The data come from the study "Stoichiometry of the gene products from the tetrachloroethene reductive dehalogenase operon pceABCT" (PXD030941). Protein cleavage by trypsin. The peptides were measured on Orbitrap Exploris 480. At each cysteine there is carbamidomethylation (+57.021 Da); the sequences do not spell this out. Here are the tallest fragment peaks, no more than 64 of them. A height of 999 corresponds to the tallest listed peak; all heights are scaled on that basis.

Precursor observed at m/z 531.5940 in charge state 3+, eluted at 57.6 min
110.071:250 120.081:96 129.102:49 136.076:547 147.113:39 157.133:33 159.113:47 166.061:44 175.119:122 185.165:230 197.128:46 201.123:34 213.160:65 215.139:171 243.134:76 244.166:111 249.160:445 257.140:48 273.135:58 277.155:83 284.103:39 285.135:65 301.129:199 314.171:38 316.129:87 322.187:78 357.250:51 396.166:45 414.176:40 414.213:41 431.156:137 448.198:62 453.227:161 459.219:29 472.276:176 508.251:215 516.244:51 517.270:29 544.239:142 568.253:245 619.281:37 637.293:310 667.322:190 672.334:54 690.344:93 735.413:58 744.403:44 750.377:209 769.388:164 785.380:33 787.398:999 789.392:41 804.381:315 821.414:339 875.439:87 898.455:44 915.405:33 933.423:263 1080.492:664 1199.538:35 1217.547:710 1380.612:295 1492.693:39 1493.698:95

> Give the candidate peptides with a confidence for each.
VLYHFEHVDMFR (prob. 99%)

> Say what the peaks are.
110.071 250 immonium H
120.081 96 immonium F
129.102 49 ?
136.076 547 immonium Y
147.113 39 ?
157.133 33 ?
159.113 47 ?
166.061 44 ?
175.119 122 y1
185.165 230 a2
197.128 46 ?
201.123 34 ?
213.160 65 b2
215.139 171 ?
243.134 76 ?
244.166 111 ?
249.160 445 int LY-CO
257.140 48 int HF-CO
273.135 58 int YH-CO
277.155 83 int LY
284.103 39 ?
285.135 65 int HF
301.129 199 int YH
314.171 38 ?
316.129 87 ?
322.187 78 y2
357.250 51 ?
396.166 45 int HFE-H2O
414.176 40 int HFE
414.213 41 int LYH
431.156 137 ?
448.198 62 int YHF
453.227 161 y3
459.219 29 ?
472.276 176 ?
508.251 215 ?
516.244 51 ?
517.270 29 ?
544.239 142 ?
568.253 245 y4
619.281 37 ?
637.293 310 ?
667.322 190 y5
672.334 54 ?
690.344 93 ?
735.413 58 ?
744.403 44 ?
750.377 209 ?
769.388 164 ?
785.380 33 ?
787.398 999 ?
789.392 41 b6
804.381 315 y6
821.414 339 ?
875.439 87 ?
898.455 44 ?
915.405 33 y7-H2O
933.423 263 y7
1080.492 664 y8
1199.538 35 y9-H2O
1217.547 710 y9
1380.612 295 y10
1492.693 39 ?
1493.698 95 y11

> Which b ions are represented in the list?
b2 and b6.

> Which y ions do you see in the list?
y1, y2, y3, y4, y5, y6, y7, y8, y9, y10 and y11.

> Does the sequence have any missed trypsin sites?
Missed sites: 0.

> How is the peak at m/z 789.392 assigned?
Peak at m/z 789.392, assigned b6: the first 6 residues (VLYHFE), charge 1+.